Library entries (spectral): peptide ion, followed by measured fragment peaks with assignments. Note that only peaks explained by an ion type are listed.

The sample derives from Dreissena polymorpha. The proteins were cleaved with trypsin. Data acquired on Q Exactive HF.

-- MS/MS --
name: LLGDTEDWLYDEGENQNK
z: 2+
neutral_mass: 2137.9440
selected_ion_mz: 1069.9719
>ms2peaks
147.113   70 [y1] / 159.092   175 [immonium W] / 199.071   56 [internal-DT-H2O] / 199.181   534 [a2] / 217.081   75 [internal-DT] / 227.176   273 [b2] / 231.097   59 [internal-TE] / 243.110   59 [internal-NQ] /
245.075   53 [internal-ED] / 261.155   188 [y2] / 284.195   48 [b3] / 286.139   48 [internal-LGD] / 302.112   83 [internal-DW] / 346.124   93 [internal-DTE] / 372.186   96 [y3-NH3] / 387.191   58 [internal-LGDT] /
399.224   61 [b4] / 403.144   51 [internal-GDTE] / 415.199   67 [internal-DWL] / 486.227   84 [y4-NH3] / 503.257   329 [y4] / 632.299   82 [y5] / 672.291   66 [y6-NH3] / 689.323   437 [y6] /
744.337   199 [b7] / 800.346   146 [y7-H2O] / 818.366   417 [y7] / 933.390   601 [y8] / 1096.454   999 [y9] / 1192.509   75 [y10-NH3] / 1209.545   533 [y10] / 1377.609   82 [y11-H2O] /
1395.619   393 [y11] / 1510.654   295 [y12] / 1639.696   159 [y13] / 1912.788   198 [y16]
Match probability: 0.90

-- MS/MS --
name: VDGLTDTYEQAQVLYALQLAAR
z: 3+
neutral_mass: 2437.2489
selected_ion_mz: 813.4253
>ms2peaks
175.119   368 [y1] / 215.139   95 [internal-LT] / 228.134   553 [internal-QV] / 235.107   100 [internal-YA] / 242.149   90 [internal-LQ] / 246.155   108 [y2] / 272.123   155 [b3] / 317.194   117 [y3] /
430.275   153 [y4] / 558.336   153 [y5] / 671.414   365 [y6] / 742.455   599 [y7] / 905.515   999 [y8] / 994.430   111 [b9] / 1018.611   796 [y9] / 1117.684   114 [y10]
Match probability: 0.99

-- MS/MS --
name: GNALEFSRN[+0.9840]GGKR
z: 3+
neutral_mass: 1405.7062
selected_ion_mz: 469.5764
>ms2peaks
102.055   27 [immonium E] / 112.087   48 [immonium R-NH3] / 120.081   165 [immonium F] / 144.077   37 [a2] / 155.045   306 [b2-NH3] / 157.133   138 [internal-AL-CO] / 158.092   109 [y1-NH3] / 172.072   995 [b2] /
175.119   600 [y1] / 185.129   40 [internal-AL] / 215.115   26 [a3] / 215.140   78 [internal-LE-CO] / 225.099   35 [b3-H2O] / 226.082   173 [b3-NH3] / 243.110   308 [b3] / 243.134   64 [internal-LE] /
388.211   112 [y7²⁺] / 400.229   89 [y4-NH3] / 417.257   659 [y4] / 452.744   43 [y8-H2O²⁺] / 453.233   50 [y8-NH3²⁺] / 461.746   476 [y8²⁺] / 506.235   33 [internal-FSRN[+0.9840]] / 517.263   212 [y9-H2O²⁺] /
517.757   149 [y9-NH3²⁺] / 520.253   43 [internal-EFSR] / 526.268   999 [y9²⁺] / 532.282   235 [y5] / 582.810   520 [y10²⁺] / 609.325   41 [y11-H2O²⁺] / 618.332   344 [y11²⁺] / 758.387   32 [y7-NH3] /
905.459   48 [y8-NH3]
Match probability: 0.99